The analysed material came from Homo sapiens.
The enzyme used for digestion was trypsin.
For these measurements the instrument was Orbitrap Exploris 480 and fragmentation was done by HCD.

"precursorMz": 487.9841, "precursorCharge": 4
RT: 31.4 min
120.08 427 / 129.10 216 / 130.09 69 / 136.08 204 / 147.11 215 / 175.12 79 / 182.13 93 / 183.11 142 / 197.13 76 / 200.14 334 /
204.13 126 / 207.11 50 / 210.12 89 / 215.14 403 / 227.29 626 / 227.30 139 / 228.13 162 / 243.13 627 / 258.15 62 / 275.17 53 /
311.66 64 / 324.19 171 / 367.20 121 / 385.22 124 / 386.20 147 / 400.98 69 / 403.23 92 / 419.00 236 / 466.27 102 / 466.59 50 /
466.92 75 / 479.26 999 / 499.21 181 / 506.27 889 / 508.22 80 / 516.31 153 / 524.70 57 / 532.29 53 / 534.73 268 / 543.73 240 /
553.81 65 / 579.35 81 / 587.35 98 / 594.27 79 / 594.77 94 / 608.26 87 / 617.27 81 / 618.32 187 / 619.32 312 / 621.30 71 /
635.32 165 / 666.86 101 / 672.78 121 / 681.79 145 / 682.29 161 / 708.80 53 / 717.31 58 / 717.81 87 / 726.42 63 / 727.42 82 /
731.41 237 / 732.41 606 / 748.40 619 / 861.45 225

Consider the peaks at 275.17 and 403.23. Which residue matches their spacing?
They sit 128.06 apart, and that matches glutamine (Q) (residue mass 128.06).

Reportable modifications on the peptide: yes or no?
No, there is none to report.

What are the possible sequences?
* EDGGFRHSEAFEALQQK (almost certain)

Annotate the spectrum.
  147.11 y1
  275.17 y2
  403.23 y3
  516.31 y4
  587.35 y5
  508.22 b9(2+)
  543.73 b10(2+)
  617.27 b11(2+)
  681.79 b12(2+)
  717.31 b13(2+)
  129.10 y1-H2O
  130.09 y1-NH3
  258.15 y2-NH3
  385.22 y3-H2O
  386.20 y3-NH3
  635.32 y11-H2O(2+)
  499.21 b9-H2O(2+)
  534.73 b10-H2O(2+)
  608.26 b11-H2O(2+)
  672.78 b12-H2O(2+)
  120.08 Imm-F
  682.29 b12(2+) iso1
  717.81 b13(2+) iso1
Probable co-eluting peptide: KPEHELFLVYGK, 3+, precursor 487.27. Ions: y2 204.13, y3 367.20, y4 466.27, y5 579.35, b5 621.30, y6 726.42